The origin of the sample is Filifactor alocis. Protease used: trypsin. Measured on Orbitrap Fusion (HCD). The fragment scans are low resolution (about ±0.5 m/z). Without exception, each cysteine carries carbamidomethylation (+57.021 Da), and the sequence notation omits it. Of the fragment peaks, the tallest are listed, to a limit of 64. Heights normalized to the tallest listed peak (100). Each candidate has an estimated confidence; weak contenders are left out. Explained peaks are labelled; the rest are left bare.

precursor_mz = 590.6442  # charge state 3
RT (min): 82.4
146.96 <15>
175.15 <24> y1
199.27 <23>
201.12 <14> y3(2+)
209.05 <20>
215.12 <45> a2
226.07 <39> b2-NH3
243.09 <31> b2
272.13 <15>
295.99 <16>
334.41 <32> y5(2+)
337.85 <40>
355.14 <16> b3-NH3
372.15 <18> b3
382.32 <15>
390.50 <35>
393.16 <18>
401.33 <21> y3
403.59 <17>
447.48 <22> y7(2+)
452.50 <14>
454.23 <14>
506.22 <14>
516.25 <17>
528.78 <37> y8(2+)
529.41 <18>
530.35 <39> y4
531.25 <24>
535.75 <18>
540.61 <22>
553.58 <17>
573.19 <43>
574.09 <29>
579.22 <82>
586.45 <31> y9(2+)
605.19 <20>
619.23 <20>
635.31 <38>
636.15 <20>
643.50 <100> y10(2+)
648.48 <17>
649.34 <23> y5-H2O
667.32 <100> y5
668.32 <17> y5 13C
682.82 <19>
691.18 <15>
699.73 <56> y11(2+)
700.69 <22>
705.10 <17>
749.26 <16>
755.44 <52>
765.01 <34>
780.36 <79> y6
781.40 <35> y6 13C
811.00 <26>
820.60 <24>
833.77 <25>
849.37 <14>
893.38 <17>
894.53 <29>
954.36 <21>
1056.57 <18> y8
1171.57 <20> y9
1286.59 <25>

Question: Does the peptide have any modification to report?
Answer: No modifications to list.

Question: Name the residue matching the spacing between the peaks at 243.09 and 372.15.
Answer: The difference is 129.06, which corresponds to glutamate (E), residue mass 129.04.

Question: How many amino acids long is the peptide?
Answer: Its length is 14 residues.

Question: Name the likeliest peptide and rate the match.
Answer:
  NQEINDYILHELIR | 99%

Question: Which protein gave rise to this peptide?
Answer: DUF2179 domain-containing protein (HMPREF0389_00994, D6GQL9), residues 208 to 221.

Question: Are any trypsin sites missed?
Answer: None.

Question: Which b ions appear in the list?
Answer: b2 and b3.